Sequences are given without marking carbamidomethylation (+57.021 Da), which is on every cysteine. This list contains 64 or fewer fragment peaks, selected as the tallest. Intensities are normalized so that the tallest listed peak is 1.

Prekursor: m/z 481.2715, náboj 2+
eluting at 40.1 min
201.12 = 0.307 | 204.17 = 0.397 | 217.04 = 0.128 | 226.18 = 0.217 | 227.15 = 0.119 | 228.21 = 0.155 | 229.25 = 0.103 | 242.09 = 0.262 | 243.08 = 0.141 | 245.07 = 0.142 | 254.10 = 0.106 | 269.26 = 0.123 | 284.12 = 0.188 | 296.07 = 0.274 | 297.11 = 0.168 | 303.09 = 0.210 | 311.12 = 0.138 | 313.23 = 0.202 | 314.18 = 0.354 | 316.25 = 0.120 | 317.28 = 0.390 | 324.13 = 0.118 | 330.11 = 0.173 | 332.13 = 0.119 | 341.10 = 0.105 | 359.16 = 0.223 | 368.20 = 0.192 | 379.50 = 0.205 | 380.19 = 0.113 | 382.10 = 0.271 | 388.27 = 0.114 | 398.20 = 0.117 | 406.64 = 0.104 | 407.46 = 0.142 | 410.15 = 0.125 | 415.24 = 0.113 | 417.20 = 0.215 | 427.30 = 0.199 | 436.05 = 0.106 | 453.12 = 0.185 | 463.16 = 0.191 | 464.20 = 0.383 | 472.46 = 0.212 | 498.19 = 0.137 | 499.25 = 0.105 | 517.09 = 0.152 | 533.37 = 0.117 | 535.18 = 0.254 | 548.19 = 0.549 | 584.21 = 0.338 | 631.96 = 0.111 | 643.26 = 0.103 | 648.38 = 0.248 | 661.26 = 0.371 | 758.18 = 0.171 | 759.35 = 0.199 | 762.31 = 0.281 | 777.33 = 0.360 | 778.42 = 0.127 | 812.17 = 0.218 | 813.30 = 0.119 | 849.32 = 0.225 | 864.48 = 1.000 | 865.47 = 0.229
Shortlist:
#1 PSELAFLGK (prob. 99%)
Modifications: none; Elemental formula: C45H72N10O13; Monoisotopic mass: 960.5280 Da; Share of listed intensity explained: 34%; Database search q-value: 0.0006; Protein: tRNA threonylcarbamoyladenosine biosynthesis protein TsaB (tsaB, O05516); Organism: Bacillus subtilis; Precursor neutral mass: 960.528 Da; Stretches of unproven order: G8-K9
Explained peaks: [(204.17, "y2"), (317.28, "y3"), (464.20, "y4"), (535.18, "y5"), (648.38, "y6"), (777.33, "y7"), (864.48, "y8"), (314.18, "b3"), (427.30, "b4"), (498.19, "b5"), (296.07, "b3-H2O"), (472.46, "precursor-H2O^2+"), (778.42, "y7 isotope"), (865.47, "y8 isotope")]

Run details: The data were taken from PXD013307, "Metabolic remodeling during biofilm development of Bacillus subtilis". Sample source (organism): Bacillus subtilis subsp. subtilis NCIB 3610 = ATCC 6051 = DSM 10. The enzyme used for digestion was trypsin. Peptide fragmentation: HCD. MS2 resolution: low (0.5 m/z tolerance).